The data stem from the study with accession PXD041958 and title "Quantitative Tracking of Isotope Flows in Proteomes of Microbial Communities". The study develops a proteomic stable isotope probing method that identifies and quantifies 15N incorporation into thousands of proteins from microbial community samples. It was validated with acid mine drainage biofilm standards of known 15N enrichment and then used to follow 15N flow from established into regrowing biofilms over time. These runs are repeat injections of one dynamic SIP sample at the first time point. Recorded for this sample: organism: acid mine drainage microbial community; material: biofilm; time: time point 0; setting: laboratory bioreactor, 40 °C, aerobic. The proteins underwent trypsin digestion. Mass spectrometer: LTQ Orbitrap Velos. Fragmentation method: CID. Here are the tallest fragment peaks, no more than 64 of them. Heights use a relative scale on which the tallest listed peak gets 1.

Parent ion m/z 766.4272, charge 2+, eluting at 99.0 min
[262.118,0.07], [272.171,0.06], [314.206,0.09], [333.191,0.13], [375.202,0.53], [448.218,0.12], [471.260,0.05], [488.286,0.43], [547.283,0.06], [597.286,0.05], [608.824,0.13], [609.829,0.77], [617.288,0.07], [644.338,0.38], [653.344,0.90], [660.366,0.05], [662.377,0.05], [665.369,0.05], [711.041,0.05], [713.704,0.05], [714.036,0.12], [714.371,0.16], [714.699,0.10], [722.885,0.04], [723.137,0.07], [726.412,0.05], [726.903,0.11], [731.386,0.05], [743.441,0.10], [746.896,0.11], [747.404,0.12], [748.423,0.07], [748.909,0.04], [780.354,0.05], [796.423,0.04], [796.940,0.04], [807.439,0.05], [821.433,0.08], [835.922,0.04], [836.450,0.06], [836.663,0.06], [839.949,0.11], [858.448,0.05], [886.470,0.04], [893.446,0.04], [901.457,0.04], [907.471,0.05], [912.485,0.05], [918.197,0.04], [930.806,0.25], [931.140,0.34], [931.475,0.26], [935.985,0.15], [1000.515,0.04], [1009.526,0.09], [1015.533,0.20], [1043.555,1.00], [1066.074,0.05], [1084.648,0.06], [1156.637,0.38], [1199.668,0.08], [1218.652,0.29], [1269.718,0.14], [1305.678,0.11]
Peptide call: LLSPGGSLFIVDWK [0.50] or LLSPGGSLFLVDWK [0.50]
These differ only by I and L, which have the same mass.
Annotated peaks for the first candidate: [(333.191, "y2"), (448.218, "y3"), (547.283, "y4"), (660.366, "y5"), (807.439, "y6"), (1218.652, "y11"), (609.829, "y11(2+)"), (1305.678, "y12"), (653.344, "y12(2+)"), (314.206, "b3"), (1084.648, "b11"), (1199.668, "b12"), (644.338, "y12-H2O(2+)")]